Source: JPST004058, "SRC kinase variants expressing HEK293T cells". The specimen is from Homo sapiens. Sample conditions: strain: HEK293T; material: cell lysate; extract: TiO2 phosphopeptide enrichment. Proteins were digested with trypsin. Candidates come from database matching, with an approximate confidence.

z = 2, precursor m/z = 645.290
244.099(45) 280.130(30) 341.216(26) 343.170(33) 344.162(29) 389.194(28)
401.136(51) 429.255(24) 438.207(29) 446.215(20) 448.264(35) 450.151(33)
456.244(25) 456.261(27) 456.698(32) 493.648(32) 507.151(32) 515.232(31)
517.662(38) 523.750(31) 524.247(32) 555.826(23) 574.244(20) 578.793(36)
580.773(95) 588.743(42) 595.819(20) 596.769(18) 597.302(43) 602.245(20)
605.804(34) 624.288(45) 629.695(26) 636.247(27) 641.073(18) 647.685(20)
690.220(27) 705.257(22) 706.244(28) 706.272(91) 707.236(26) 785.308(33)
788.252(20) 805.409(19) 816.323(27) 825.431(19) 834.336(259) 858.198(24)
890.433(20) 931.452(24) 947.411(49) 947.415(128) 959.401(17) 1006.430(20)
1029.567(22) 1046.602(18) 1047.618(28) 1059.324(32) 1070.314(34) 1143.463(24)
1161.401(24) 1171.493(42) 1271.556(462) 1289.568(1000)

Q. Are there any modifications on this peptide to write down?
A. Yes. Modification list: phosphorylation on Y6 and carbamidomethylation on C7.

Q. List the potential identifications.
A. ENVLQY[+79.9663]C[+57.0215]RK
Probability correct: 99%

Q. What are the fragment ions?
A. y4 706.272, y5 834.336, y6 947.415, y7 2+ 523.750, b4 456.244, b8 1143.463, y3-NH3 446.215, y7-NH3 2+ 515.232, prec 1289.568, y7 2+ iso1 524.247

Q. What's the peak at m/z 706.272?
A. The signal at m/z 706.272 corresponds to y4, namely the last 4 residues (YCRK), charge 1+.

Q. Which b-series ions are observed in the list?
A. b4 and b8.

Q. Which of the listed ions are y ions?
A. y4, y5, y6 and y7.